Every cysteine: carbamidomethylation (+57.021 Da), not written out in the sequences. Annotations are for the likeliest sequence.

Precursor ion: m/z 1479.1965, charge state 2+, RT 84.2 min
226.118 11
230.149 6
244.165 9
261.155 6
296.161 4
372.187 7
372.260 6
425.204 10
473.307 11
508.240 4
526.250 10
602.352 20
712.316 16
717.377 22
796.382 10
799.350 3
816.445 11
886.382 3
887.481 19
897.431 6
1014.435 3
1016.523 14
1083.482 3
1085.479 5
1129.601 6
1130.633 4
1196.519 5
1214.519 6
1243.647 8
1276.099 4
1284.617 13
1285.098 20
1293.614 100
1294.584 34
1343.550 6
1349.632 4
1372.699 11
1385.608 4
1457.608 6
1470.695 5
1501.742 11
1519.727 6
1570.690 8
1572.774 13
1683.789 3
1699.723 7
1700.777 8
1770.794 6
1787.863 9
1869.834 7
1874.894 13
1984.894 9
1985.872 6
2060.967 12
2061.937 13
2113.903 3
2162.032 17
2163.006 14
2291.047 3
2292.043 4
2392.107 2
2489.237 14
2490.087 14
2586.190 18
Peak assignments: 244.165 (y2); 372.260 (y3); 473.307 (y4); 602.352 (y5); 717.377 (y6); 816.445 (y7); 887.481 (y8); 1016.523 (y9); 1129.601 (y10); 1243.647 (y11); 1372.699 (y12); 1501.742 (y13); 1572.774 (y14); 1787.863 (y16); 1874.894 (y17); 2060.967 (y19); 2291.047 (y21); 2392.107 (y22); 2586.190 (y24); 1293.614 (y24++); 372.187 (b4); 796.382 (b8); 897.431 (b9); 1385.608 (b14); 1285.098 (y24-NH3++); 226.118 (b3-H2O); 230.149 (int(TK)); 296.161 (int(PPT)); 425.204 (int(PPTE)); 526.250 (int(PPTET)); 2292.043 (y21 isotope)
Leading candidate: ATAQPPTETGESSQAEENIEAVDETKPK
Probability: 99%
Monoisotopic mass: 2956.3785 Da; Bonds covered: 20 of 27; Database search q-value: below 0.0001; Residues whose order the peaks leave open: A1-Q4, G10-E11, S13-Q14, P27-K28

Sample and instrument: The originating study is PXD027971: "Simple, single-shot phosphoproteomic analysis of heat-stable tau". The study's record names Macaca mulatta and Rattus norvegicus. Recorded for this sample: material: dorsolateral prefrontal cortex; time: 19.5 years of age; age group: aged, low tau phosphorylation; extract: heat-stable fraction, total lysate (unenriched). Proteins were digested with trypsin. The instrument in this experiment was Q Exactive.